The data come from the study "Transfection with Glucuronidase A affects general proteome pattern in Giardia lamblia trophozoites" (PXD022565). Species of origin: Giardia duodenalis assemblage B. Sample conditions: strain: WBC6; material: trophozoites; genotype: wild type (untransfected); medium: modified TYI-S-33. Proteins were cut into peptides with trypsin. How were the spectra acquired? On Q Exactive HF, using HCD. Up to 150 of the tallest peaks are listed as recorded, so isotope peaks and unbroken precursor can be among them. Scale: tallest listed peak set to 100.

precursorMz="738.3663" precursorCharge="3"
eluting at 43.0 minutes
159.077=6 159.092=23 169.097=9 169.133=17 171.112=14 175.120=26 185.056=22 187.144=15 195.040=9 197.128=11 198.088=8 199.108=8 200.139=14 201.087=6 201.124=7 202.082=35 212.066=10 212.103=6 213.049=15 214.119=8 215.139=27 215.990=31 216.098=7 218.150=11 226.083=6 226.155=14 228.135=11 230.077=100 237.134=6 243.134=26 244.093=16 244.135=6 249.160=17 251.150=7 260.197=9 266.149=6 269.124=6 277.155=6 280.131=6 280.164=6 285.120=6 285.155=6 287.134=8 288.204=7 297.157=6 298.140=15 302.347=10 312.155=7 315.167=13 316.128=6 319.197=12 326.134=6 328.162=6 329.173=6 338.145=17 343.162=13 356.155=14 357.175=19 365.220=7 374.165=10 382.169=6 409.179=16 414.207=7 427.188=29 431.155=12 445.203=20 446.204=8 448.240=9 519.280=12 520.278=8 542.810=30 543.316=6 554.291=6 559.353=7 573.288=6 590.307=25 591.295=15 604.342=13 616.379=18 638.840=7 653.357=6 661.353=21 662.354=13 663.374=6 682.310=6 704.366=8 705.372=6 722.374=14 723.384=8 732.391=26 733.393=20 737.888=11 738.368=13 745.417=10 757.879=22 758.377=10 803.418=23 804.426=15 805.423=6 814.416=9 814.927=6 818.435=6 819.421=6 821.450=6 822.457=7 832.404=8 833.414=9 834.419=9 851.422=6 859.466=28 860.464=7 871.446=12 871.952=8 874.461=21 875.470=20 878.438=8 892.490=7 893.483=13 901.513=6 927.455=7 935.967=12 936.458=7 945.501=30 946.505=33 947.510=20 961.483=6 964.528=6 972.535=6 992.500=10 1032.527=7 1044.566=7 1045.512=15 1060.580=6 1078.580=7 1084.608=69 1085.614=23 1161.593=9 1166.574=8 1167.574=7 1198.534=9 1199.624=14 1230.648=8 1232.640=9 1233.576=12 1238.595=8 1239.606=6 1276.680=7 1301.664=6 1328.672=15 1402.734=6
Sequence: DNIENLWEDPKNEGGTILR
Posterior probability: 75%
Competing matches: DNIENIWEDPKNEGGTILR, probability 25%
The I/L forms fit the peaks equally well.
Neutral mass: 2212.077 Da
Peaks accounted for (top candidate): 230.077 -> b2, 1084.608 -> y10, 202.082 -> a2, 542.810 -> y10(2+), 859.466 -> y8, 175.120 -> y1, 159.092 -> Imm-W, 1085.614 -> y10+i, 757.879 -> y13(2+), 357.175 -> internal NIE, 616.379 -> y6, 244.093 -> internal EGG, 213.049 -> b2-17, 1328.672 -> y12, 1199.624 -> y11, 315.167 -> a3, 738.368 -> precursor(3+), 343.162 -> b3, 871.446 -> y15(2+), 935.967 -> y16(2+), 431.155 -> internal WED, 212.066 -> b2-18, 992.500 -> y17(2+), 745.417 -> y7, 758.377 -> y13(2+)+i, 814.416 -> y14(2+), 871.952 -> y15(2+)+i, 198.088 -> internal GGT-18, 216.098 -> internal GGT, 927.455 -> y16-17(2+), 288.204 -> y2, 559.353 -> y5, 860.464 -> y8+i, 682.310 -> b6-17, 543.316 -> y10(2+)+i, 326.134 -> b3-17, 226.083 -> internal EGG-18